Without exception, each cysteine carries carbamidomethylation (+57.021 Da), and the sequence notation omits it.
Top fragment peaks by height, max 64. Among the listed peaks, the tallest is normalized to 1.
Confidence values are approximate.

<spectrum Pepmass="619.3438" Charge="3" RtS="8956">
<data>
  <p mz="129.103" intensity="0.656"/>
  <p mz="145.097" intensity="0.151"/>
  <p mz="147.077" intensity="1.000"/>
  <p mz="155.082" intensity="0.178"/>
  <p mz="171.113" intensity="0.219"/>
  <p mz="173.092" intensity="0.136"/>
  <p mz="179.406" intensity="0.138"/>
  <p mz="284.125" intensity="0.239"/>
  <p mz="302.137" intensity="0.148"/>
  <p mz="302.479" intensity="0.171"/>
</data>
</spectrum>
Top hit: ATELDWAVEQLKLVLGA
How sure: 60%
Other possibilities: none
Fragment ions: 145.097: a2 | 147.077: y2 | 155.082: b2-H2O | 171.113: internal-AV | 173.092: b2 | 284.125: b3-H2O | 302.137: b3

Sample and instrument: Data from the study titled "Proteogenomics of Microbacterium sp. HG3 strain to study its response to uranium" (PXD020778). organism=Microbacterium sp. Experimental condition: strain: HG3. Digestion: trypsin. MS/MS acquired on Q Exactive HF.